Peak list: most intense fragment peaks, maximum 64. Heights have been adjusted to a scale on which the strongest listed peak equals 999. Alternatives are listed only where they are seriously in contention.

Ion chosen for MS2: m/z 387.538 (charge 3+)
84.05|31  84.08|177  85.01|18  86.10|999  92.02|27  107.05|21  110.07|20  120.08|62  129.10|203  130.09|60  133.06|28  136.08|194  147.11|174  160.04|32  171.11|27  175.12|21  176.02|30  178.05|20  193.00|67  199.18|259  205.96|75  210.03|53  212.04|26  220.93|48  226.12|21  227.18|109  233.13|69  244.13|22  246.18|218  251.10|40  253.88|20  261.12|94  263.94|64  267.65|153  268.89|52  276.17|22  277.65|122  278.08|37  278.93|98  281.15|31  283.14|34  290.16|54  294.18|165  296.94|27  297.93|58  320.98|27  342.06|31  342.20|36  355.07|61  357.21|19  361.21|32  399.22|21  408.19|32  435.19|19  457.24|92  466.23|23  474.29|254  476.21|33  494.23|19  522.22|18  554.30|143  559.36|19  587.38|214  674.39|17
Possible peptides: {"IKDYSPYFK": "very high, 99%"}
Modifications: none; Theoretical neutral mass: 1159.5914 Da; Bond coverage: 5 of 8
Assigned peaks:
84.08 imm K-NH3
86.10 imm L/I
120.08 imm F
129.10 y1-H2O
130.09 y1-NH3
136.08 imm Y
147.11 y1
276.17 y2-H2O
277.65 y4^2
294.18 y2
357.21 b3
408.19 internal PYF
457.24 y3
494.23 internal KDYS
554.30 y4

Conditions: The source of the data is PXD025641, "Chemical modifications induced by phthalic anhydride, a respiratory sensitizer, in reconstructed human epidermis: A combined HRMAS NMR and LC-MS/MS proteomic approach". The sample was sourced from Homo sapiens. The sample: material: reconstructed human epidermis. Protease for the digest: trypsin. MS instrument: Q Exactive HF.